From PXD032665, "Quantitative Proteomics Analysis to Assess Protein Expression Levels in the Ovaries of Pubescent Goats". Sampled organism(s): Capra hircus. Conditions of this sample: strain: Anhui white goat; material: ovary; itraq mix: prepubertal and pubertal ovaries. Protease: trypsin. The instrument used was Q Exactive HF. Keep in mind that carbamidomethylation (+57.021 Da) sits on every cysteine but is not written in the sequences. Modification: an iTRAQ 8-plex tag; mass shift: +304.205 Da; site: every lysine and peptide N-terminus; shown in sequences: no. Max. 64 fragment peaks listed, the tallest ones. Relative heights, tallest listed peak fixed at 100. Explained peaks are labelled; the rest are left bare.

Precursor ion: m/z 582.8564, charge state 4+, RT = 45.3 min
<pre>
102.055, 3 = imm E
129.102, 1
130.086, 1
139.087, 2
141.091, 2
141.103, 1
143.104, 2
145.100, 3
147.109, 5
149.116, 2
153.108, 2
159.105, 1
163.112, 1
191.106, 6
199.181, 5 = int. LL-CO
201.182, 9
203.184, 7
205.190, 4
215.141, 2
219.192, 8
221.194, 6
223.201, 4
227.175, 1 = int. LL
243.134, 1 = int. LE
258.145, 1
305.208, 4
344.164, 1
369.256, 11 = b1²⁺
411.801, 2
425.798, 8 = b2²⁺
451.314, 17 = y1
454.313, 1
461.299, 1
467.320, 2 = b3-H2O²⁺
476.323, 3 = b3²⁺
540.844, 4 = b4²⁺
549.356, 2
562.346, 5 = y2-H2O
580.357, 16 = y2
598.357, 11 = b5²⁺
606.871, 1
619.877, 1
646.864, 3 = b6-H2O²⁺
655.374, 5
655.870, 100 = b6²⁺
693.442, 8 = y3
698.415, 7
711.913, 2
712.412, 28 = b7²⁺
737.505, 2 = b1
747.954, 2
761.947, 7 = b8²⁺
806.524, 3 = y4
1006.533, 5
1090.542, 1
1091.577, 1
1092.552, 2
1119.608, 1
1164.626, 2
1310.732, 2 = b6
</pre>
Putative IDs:
#1 KLTEDDLVLLEK (firm)
Modifications: only the fixed ones; Theoretical neutral mass: 2327.4080 Da; Error: -4.9 ppm; Order not fixed by the main ion series: none